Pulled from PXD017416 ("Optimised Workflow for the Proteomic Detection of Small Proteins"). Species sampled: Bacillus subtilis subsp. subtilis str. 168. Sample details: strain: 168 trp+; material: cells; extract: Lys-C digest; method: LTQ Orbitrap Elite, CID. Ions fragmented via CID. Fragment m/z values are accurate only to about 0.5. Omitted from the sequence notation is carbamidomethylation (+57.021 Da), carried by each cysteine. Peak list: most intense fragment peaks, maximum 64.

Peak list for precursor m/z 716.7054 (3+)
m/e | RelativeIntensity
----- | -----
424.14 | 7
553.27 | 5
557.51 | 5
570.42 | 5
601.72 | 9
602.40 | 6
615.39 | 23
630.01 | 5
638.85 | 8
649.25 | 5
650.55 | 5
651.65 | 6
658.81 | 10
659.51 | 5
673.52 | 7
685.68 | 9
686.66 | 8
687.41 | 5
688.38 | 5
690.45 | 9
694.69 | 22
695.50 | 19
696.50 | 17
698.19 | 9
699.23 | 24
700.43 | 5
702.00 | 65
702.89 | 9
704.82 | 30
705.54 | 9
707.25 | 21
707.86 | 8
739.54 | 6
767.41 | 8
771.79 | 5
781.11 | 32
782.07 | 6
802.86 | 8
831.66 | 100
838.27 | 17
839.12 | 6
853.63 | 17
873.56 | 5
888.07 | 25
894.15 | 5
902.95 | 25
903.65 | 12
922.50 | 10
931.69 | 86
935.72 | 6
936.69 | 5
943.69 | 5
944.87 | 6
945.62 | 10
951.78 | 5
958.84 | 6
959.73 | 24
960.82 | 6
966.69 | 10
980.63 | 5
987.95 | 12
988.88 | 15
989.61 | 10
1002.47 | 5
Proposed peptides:
- K[+43.0058]DSLTEDEELTVLSRELK (prob. 85%)
Formula: C90H154N24O36
Share of listed intensity explained: 44%
Bonds covered: 9 of 17
Measured neutral mass: 2147.094 Da
Stretches of unproven order: E6-D7, E8-L10, T11-V12, L13-S14, R15-K18
Fragment matches: 945.62 = y8, 658.81 = y11^2+, 781.11 = y13^2+, 831.66 = y14^2+, 888.07 = y15^2+, 931.69 = y16^2+, 988.88 = y17^2+, 602.40 = b10^2+, 702.00 = b12^2+, 802.86 = b14^2+, 699.23 = b6-H2O, 700.43 = b6-H2O iso1